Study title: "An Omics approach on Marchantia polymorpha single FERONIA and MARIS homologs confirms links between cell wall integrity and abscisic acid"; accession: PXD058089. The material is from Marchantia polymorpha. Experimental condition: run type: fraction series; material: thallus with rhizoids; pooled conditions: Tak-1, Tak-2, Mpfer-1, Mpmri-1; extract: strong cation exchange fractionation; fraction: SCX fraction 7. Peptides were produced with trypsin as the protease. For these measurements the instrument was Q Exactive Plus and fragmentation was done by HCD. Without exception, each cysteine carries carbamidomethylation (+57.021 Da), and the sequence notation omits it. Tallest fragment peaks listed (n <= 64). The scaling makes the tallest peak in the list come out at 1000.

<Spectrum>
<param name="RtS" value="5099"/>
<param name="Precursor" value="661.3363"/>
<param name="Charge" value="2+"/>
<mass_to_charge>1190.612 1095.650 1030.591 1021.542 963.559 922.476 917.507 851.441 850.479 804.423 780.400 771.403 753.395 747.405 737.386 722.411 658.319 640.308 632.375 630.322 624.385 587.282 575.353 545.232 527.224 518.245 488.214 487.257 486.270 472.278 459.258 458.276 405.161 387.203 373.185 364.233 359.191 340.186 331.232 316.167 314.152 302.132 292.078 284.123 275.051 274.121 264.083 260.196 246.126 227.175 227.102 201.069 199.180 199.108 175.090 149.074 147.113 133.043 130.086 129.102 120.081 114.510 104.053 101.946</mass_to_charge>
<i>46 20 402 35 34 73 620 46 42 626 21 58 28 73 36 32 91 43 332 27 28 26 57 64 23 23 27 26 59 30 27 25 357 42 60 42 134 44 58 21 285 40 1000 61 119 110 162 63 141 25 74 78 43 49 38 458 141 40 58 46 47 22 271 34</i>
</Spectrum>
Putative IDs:
1) MCILGDGPFAIK (firm, 99%)
Molecular formula: C59H96N14O16S2 | Precursor mass error: +0.8 ppm | Share of listed intensity explained: 67% | Bonds covered: 10 of 11 | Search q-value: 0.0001 | Precursor neutral mass: 1320.658 Da | Stretches of unproven order: P8-F9
Peak labels: M immonium 104.053, F immonium 120.081, y1-H2O 129.102, y1-NH3 130.086, C(cam) immonium 133.043, y1 147.113, int. IL-CO 199.180, int. IL 227.175, int. CI-CO 246.126, y2 260.196, a2 264.083, int. CI 274.121, b2 292.078, int. PFA 316.167, y3 331.232, int. GPFA 373.185, int. CIL 387.203, b3 405.161, y9 2+ 459.258, b4 518.245, y5 575.353, y6 632.375, y7 747.405, y8 804.423, y9 917.507, y10 1030.591, y11 1190.612